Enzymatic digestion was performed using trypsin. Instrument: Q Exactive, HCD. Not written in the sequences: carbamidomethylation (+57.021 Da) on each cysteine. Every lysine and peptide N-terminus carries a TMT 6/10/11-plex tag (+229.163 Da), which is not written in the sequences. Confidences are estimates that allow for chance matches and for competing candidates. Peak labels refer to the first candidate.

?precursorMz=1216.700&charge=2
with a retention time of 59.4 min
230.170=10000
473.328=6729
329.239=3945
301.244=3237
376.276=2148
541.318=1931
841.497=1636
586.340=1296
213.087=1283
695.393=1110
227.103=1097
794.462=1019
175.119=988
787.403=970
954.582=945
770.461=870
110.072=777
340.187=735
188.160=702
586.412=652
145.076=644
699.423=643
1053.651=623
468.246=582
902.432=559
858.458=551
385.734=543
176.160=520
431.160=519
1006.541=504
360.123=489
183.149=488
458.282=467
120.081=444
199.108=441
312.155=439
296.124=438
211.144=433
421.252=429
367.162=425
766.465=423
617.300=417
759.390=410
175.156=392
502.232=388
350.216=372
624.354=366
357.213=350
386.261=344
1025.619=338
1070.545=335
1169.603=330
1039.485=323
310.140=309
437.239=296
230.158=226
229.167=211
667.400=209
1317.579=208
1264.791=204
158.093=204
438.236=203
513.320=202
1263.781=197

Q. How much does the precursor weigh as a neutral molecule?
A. Applying (m/z − 1.00728) × 2 yields 2431.385 Da.

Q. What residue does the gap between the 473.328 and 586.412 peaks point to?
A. The spacing of 113.084 matches leucine or isoleucine (L/I), whose residue mass is 113.084.

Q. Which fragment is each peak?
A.
376.276 y(1) +K
473.328 y(2) +P
586.412 y(3) +L
1053.651 y(7)
1263.781 y(9) +PL
329.239 b(1) +V
541.318 b(3) +PD
759.390 b(5) +M[+15.9949]A
858.458 b(6) +V
1070.545 b(8) +PD
1169.603 b(9) +V
624.354 b(4)-CH4SO
695.393 b(5)-CH4SO
794.462 b(6)-CH4SO
1006.541 b(8)-CH4SO
301.244 a(1)
513.320 a(3)
312.155 int. VPD
340.187 int. LPE
360.123 int. PDM[+15.9949]
431.160 int. PDM[+15.9949]A
437.239 int. PLPE
468.246 int. PELQ
230.170 whole tag
1264.791 y(9) iso1

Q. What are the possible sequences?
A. VPDM[+15.9949]AVPDVPLPELQLPK
How sure: 0.99

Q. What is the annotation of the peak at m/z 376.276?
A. Ion y(1) is the peak at m/z 376.276: the last residue (K), charge 1+.